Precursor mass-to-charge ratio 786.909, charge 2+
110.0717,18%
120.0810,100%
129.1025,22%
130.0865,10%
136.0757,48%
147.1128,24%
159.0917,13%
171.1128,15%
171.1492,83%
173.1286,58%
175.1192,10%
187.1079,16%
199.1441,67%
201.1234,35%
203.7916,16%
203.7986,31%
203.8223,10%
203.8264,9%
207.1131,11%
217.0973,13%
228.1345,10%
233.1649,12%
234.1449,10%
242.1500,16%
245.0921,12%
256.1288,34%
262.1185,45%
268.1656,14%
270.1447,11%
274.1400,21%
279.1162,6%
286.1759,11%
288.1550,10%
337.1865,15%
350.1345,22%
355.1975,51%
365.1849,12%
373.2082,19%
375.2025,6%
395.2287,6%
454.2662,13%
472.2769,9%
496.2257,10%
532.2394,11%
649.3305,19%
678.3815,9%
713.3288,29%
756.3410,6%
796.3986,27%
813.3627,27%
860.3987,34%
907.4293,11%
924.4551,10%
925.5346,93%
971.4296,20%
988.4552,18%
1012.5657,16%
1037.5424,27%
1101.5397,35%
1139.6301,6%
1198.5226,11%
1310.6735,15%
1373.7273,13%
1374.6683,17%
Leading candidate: VVSSVLQFGNM[+15.9949]TFK
Assignment confidence: 0.99
Other possibilities: n/a
PTMs: oxidation on M11
Theoretical neutral mass: 1571.8018 Da
Cleavages seen: 9 of 13
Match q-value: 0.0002
Labelled peaks:
110.0717,18% (unassigned)
120.0810,100% (imm F)
129.1025,22% (y1-H2O)
130.0865,10% (y1-NH3)
136.0757,48% (unassigned)
147.1128,24% (y1)
159.0917,13% (unassigned)
171.1128,15% (unassigned)
171.1492,83% (a2)
173.1286,58% (unassigned)
175.1192,10% (unassigned)
187.1079,16% (unassigned)
199.1441,67% (b2)
201.1234,35% (unassigned)
203.7916,16% (unassigned)
203.7986,31% (unassigned)
203.8223,10% (unassigned)
203.8264,9% (unassigned)
207.1131,11% (unassigned)
217.0973,13% (unassigned)
228.1345,10% (unassigned)
233.1649,12% (unassigned)
234.1449,10% (unassigned)
242.1500,16% (unassigned)
245.0921,12% (unassigned)
256.1288,34% (internal VSS-H2O)
262.1185,45% (unassigned)
268.1656,14% (b3-H2O)
270.1447,11% (unassigned)
274.1400,21% (internal VSS)
279.1162,6% (unassigned)
286.1759,11% (b3)
288.1550,10% (unassigned)
337.1865,15% (unassigned)
350.1345,22% (unassigned)
355.1975,51% (b4-H2O)
365.1849,12% (unassigned)
373.2082,19% (b4)
375.2025,6% (unassigned)
395.2287,6% (y3)
454.2662,13% (b5-H2O)
472.2769,9% (b5)
496.2257,10% (unassigned)
532.2394,11% (unassigned)
649.3305,19% (y6-CH4SO)
678.3815,9% (unassigned)
713.3288,29% (y6)
756.3410,6% (unassigned)
796.3986,27% (y7-CH4SO)
813.3627,27% (unassigned)
860.3987,34% (y7)
907.4293,11% (unassigned)
924.4551,10% (y8-CH4SO)
925.5346,93% (unassigned)
971.4296,20% (y8-NH3)
988.4552,18% (y8)
1012.5657,16% (unassigned)
1037.5424,27% (y9-CH4SO)
1101.5397,35% (y9)
1139.6301,6% (unassigned)
1198.5226,11% (unassigned)
1310.6735,15% (y12-CH4SO)
1373.7273,13% (unassigned)
1374.6683,17% (y12)
Apparently also in the isolation window: TVSFDVPPQEILTK (2+), giving b2 (201.1234), b3 (288.1550), y8 (925.5346), y10 (1139.6301), y12 (1373.7273)

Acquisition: Enzymatic digestion was performed using trypsin. Data were collected on Q Exactive.